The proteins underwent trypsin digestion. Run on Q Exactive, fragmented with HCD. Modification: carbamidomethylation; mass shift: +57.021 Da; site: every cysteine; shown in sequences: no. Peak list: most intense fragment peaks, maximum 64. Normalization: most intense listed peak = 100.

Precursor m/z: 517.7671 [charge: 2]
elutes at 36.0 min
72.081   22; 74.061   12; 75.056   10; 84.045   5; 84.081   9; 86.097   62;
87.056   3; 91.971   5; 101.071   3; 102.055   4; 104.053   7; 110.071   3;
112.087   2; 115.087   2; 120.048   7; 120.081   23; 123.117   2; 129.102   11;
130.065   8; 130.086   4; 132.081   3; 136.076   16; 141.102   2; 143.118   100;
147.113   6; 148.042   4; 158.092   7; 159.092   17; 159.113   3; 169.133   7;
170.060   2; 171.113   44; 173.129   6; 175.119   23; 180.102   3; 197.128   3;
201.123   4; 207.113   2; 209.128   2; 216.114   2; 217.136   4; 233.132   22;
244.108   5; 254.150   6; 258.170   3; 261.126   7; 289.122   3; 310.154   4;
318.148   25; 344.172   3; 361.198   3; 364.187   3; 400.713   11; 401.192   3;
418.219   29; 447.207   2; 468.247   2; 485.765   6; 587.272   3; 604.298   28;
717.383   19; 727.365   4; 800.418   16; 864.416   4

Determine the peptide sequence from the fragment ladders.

The precursor has m/z 517.7671 and charge 2+, which gives a neutral mass of 1033.520 Da.

y fragments, read from the C-terminus, starting with one water and one proton (19.018):
y1 175.119: +156.101 = R
y2 361.198: +186.079 = W
y3 418.219: +57.021 = G
y4 604.298: +186.079 = W
y5 717.383: +113.085 = L/I
y6 864.416: +147.033 = M(+15.99)
From the last y ion to the whole peptide (MH+): 170.11 = perhaps A + V, or G + L/I (order unknown)

Starting from a proton (1.007), the b series reads from the N-terminus:
b2 171.113: +170.106 = perhaps A + V, or G + L/I (order unknown)
b3 318.148: +147.035 = M(+15.99)

What the steps support is <170.106>M[Oxidation]LWGWR; they leave the rest open. L is written for L/I.

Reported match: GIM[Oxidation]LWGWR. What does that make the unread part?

170.106 Da is GI, whose residues add up to 170.106.
The whole peptide comes to 1033.517 Da, against 1033.520 measured.

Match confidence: firm, 99%
Fragment annotation:
  86.097 L/I immonium
  104.053 M immonium
  112.087 R-NH3 immonium
  143.118 a2
  158.092 y1-NH3
  159.092 W immonium
  171.113 b2
  175.119 y1
  216.114 internal-WG-CO
  233.132 internal-IM[Oxidation]-CO
  244.108 internal-WG
  254.150 b3-CH4SO
  261.126 internal-IM[Oxidation]
  318.148 b3
  344.172 y2-NH3
  361.198 y2
  401.192 y3-NH3
  418.219 y3
  447.207 internal-M[Oxidation]LW
  485.765 precursor-CH4SO 2+
  587.272 y4-NH3
  604.298 y4
  717.383 y5
  800.418 y6-CH4SO
  864.416 y6